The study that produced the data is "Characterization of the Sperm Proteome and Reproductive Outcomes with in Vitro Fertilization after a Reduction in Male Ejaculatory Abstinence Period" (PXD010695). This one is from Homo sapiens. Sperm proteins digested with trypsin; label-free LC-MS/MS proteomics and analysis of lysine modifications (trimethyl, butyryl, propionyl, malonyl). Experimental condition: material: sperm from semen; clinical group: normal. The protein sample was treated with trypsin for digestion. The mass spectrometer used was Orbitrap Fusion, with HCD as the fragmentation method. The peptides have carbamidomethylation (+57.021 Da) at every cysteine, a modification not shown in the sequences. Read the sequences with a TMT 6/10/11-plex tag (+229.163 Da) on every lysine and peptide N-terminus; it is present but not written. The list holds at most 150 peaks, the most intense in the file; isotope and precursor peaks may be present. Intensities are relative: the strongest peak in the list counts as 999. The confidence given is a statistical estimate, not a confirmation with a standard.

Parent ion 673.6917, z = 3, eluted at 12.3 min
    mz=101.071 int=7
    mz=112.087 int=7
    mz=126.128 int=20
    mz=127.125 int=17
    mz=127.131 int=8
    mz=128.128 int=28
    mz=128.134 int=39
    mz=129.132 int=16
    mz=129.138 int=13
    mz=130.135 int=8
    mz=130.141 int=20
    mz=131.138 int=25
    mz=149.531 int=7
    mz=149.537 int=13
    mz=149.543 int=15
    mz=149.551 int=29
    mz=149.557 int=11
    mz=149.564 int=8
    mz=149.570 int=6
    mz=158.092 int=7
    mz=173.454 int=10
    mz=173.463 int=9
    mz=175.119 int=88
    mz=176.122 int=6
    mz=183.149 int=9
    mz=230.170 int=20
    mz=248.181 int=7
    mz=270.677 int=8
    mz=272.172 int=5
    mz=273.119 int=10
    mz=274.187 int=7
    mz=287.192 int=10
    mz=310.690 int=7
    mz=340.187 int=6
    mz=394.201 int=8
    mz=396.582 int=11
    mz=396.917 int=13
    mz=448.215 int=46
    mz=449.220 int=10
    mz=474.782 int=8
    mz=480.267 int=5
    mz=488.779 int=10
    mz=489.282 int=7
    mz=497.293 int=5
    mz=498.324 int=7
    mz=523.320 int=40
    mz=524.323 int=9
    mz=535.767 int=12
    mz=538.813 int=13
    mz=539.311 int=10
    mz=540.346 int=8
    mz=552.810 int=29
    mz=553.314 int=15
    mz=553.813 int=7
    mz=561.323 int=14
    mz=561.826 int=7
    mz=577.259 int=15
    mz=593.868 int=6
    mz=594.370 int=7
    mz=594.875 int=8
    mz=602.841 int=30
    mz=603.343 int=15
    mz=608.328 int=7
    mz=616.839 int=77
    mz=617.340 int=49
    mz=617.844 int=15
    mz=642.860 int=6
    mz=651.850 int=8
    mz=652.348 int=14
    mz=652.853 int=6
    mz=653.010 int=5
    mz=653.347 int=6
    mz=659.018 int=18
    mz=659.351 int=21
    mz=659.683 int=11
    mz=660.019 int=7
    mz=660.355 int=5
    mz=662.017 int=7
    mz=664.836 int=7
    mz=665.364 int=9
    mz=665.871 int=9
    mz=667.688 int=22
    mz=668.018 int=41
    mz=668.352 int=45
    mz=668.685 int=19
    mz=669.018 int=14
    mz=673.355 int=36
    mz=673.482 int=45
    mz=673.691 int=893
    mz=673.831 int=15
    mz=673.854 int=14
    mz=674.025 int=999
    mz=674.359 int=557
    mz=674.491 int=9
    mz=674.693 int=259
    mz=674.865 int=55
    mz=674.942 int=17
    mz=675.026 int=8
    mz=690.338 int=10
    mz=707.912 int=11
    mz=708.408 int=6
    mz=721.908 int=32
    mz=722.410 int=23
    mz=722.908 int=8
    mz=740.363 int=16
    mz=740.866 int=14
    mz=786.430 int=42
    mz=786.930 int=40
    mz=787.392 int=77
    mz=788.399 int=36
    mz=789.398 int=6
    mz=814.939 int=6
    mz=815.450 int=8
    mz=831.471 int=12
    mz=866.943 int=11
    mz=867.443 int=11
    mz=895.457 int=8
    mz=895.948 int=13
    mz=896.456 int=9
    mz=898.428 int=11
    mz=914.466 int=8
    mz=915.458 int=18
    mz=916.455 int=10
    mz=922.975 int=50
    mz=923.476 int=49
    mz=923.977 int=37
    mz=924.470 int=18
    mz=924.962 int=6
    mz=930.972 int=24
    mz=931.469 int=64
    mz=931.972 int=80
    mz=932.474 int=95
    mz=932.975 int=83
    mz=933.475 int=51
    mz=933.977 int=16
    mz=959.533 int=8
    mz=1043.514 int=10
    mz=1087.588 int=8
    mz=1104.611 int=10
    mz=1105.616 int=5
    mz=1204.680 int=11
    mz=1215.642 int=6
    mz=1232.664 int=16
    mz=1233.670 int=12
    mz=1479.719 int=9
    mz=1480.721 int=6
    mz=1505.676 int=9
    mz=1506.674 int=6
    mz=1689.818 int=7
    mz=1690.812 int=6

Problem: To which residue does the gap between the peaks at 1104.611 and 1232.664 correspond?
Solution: The residue matching the gap of 128.053 is glutamine (Q), residue mass 128.059.

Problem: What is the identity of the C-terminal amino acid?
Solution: The residue is arginine (R).

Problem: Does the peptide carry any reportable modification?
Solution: No, nothing to report.

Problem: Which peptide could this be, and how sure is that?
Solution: GPRPPNQQQPIEGTDR, 99%

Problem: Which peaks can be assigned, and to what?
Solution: precursor^3 M+1 674.025, precursor^3 673.691, precursor^3 M+2 674.359, precursor^3 M+3 674.693, y(1) 175.119, y(7) 787.392, b(9)^2 616.839, b(15)^2 922.975, b(15)^2 M+1 923.476, b(9)^2 M+1 617.340, y(4) 448.215, precursor-NH3^3 M+1 668.352, b(12)^2 786.430, precursor-NH3^3 668.018, b(12)^2 M+1 786.930, b(3)-NH3 523.320, reporter ion 128.134, b(15)^2 M+2 923.977, y(7) M+1 788.399, b(11)^2 721.908, b(8)^2 552.810, reporter ion 128.128, reporter ion 131.138, b(11)^2 M+1 722.410, precursor-H2O^3 667.688, cleaved tag 230.170, reporter ion 126.128, reporter ion 130.141, precursor-NH3^3 M+2 668.685, b(15)^2 M+3 924.470, y(8) 915.458, reporter ion 127.125, y(13)^2 740.363, b(9) 1232.664, reporter ion 129.132, y(5) 577.259, b(9)^2 M+2 617.844, b(8)^2 M+1 553.314, precursor-NH3^3 M+3 669.018, y(13)^2 M+1 740.866, reporter ion 129.138, b(6)-NH3 831.471, b(9) M+1 1233.670, a(9) 1204.680, y(8)-NH3 898.428, y(15)^2 866.943, y(15)^2 M+1 867.443, b(7)^2 488.779, y(9) 1043.514, y(8) M+1 916.455, b(1) 287.192, y(4) M+1 449.220, y(2)-NH3 273.119, b(8) 1104.611, y(6) 690.338, b(10)^2 665.364, b(10)^2 M+1 665.871, b(3)-NH3 M+1 524.323, y(13) 1479.719, reporter ion 127.131, reporter ion 130.135, b(11)^2 M+2 722.908, b(7)-NH3 959.533, b(15)-NH3^2 914.466, b(8)-NH3 1087.588, b(3) 540.346, y(7)^2 394.201, b(3)^2 270.677, Q immonium 101.071, b(4)-NH3^2 310.690, R-NH3 immonium 112.087, b(9)-NH3^2 608.328, y(1)-NH3 158.092, b(7)^2 M+1 489.282, b(8)^2 M+2 553.813, y(7) M+2 789.398, b(9)-NH3 1215.642, b(13)^2 814.939, y(13) M+1 1480.721, int(PIE) 340.187, y(1) M+1 176.122, b(7)-NH3^2 480.267, b(8) M+1 1105.616

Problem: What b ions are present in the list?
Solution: b1, b3, b7, b8, b9, b10, b11, b12, b13 and b15.

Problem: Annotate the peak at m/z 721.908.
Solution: The m/z 721.908 peak is b(11)^2, meaning the first 11 residues (GPRPPNQQQPI), charge 2+.

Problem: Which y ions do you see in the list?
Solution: y1, y4, y5, y6, y7, y8, y9, y13 and y15.